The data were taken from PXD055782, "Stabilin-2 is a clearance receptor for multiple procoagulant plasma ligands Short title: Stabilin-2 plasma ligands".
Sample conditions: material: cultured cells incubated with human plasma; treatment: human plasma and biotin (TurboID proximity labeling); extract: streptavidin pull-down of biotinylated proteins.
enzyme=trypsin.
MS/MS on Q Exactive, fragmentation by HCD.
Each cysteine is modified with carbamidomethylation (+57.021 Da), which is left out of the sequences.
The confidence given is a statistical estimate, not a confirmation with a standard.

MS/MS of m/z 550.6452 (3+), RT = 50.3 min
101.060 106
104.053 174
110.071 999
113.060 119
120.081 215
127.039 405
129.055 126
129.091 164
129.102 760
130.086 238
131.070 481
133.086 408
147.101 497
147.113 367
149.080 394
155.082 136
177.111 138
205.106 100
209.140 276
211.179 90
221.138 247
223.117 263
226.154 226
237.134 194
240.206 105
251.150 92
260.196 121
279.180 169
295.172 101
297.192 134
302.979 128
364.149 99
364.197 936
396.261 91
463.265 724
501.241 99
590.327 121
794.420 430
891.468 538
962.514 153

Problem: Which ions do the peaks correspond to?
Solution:
- 147.113: y1 +K
- 260.196: y2 +L
- 590.327: y5 +AQM
- 794.420: y7 +GF
- 891.468: y8 +P
- 962.514: y9 +A
- 364.197: b3 +[Acetyl]-ALH
- 463.265: b4 +V
- 129.102: y1-H2O
- 130.086: y1-NH3
- 155.082: internal PG
- 209.140: internal HV-CO
- 226.154: internal PK
- 237.134: internal HV
- 251.150: internal LH
- 297.192: internal PKA
- 396.261: internal VPKA
- 501.241: internal PGFAQ
- 104.053: immonium M
- 110.071: immonium H
- 120.081: immonium F

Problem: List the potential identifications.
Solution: [Acetyl]-ALHVPKAPGFAQMLK
Match confidence: 0.99

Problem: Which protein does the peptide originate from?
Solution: T-complex protein 1 subunit theta (CCT8, P50990), residues 2 to 16.

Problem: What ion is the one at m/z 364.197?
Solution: It is b3 at m/z 364.197: the first 3 residues (ALH), charge 1+.